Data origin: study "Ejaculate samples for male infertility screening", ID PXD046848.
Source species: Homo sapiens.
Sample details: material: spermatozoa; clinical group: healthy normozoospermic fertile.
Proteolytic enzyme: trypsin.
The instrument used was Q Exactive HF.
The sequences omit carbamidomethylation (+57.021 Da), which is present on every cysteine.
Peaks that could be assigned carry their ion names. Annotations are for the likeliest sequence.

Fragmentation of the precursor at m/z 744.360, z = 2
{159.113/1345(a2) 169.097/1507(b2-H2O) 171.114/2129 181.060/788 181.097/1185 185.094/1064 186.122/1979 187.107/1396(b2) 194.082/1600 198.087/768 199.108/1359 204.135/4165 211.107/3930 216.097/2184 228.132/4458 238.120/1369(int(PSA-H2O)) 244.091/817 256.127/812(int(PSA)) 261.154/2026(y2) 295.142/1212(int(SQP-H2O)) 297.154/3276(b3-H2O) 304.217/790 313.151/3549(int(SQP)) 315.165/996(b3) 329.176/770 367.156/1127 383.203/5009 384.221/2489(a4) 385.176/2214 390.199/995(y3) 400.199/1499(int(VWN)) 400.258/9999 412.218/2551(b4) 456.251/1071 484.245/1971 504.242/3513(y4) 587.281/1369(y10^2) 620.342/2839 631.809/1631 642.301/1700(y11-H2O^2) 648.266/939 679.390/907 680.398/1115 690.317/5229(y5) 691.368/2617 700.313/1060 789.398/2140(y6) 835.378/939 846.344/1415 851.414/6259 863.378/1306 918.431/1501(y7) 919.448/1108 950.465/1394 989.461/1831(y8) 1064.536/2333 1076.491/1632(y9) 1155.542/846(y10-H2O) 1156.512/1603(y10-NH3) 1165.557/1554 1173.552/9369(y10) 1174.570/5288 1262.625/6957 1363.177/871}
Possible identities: {"VSQPSAEVWNENK": "near certain, 99%"}
Chemical formula: C64H98N18O23
Theoretical neutral mass: 1486.7052 Da
Matched intensity: 38%
Bonds covered: 10 of 12
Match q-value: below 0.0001
Species: Homo sapiens
Precursor neutral mass: 1486.705 Da
Residues whose order the peaks leave open: V1-S2, N12-K13